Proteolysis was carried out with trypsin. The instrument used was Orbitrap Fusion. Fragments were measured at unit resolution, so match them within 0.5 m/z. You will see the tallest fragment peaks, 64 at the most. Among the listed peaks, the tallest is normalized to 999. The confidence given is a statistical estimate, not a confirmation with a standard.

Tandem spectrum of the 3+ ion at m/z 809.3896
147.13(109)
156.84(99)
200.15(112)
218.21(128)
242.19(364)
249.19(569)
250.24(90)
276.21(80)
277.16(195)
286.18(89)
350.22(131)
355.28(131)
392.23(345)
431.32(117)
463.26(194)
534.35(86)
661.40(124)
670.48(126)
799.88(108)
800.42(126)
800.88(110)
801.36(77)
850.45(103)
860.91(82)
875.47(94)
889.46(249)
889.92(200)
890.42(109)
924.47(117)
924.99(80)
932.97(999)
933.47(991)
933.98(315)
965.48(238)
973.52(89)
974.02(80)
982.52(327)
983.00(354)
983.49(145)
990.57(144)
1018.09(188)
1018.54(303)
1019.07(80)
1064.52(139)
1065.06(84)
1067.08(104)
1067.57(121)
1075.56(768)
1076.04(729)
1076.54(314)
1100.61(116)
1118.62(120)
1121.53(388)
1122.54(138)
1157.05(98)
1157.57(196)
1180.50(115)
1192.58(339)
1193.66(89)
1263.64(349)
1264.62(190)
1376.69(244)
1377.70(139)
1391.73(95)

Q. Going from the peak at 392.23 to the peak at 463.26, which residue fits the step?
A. The observed gap, 71.03, agrees with the residue mass of alanine (A), 71.04.

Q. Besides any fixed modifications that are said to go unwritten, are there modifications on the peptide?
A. No reportable modification.

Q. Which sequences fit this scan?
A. {"LYDAVSGNNTSWKDDVTENVAK": "high, 99%"}

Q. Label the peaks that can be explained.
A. y17^2 (932.97), y20^2 (1075.56), a2 (249.19), b3 (392.23), y18^2 (982.52), y16^2 (889.46), b2 (277.16), b4 (463.26), y19^2 (1018.09), y9 (990.57), y2 (218.21), y6 (661.40), y10 (1118.62), y4 (431.32), y10-H2O (1100.61), y2-H2O (200.15), y1 (147.13), y21^2 (1157.05), y12 (1391.73), y8 (875.47), y9-NH3 or y18-H2O^2 (973.52), a5 (534.35), y15^2 (860.91)

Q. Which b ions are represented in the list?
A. b2, b3 and b4.